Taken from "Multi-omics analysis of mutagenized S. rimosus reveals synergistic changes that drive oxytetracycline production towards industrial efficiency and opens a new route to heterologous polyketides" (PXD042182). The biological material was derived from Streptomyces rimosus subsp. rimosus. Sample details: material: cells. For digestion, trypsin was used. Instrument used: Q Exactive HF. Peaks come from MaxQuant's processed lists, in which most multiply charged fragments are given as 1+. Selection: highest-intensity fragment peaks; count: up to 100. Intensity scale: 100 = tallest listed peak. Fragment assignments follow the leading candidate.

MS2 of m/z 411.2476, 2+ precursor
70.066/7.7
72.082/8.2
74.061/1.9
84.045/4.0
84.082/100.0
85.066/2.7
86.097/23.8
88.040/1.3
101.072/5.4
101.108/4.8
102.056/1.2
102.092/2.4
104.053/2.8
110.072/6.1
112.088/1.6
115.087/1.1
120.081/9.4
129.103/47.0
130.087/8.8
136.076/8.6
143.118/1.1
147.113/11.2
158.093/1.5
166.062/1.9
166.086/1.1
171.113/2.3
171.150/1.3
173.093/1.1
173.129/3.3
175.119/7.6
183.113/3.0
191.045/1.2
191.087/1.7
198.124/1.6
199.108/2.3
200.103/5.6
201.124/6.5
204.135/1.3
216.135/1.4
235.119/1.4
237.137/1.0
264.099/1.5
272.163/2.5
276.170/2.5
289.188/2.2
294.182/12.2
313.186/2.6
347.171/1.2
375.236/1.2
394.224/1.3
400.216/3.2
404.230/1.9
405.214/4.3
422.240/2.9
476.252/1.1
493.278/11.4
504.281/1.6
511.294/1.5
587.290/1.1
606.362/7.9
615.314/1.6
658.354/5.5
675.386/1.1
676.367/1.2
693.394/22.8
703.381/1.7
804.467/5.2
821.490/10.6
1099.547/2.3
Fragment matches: 84.045 immonium Q-NH3, 84.082 immonium K-NH3, 86.097 immonium L/I, 101.072 immonium Q, 101.108 a1, 120.081 immonium F, 129.103 y1-H2O, 130.087 y1-NH3, 147.113 y1, 198.124 b2-H2O, 199.108 b2-NH3, 216.135 b2, 272.163 internal SIA, 276.170 y2-H2O, 294.182 y2, 313.186 internal IAQ, 347.171 internal AQF, 404.230 y3-H2O, 405.214 y3-NH3, 422.240 y3, 476.252 y4-NH3, 493.278 y4, 511.294 b5-NH3, 606.362 y5, 658.354 b6-NH3, 675.386 b6, 676.367 y6-NH3, 693.394 y6, 821.490 p
Proposed peptides:
#1 KSIAQFK [high, 99%]
Theoretical neutral mass: 820.4807 Da; Matched intensity: 74%; Protein match: Large ribosomal subunit protein uL5 (rplE, A0ABY3Z5W5); Position in protein: 78-84; Organism: Streptomyces rimosus; Order taken from the database: none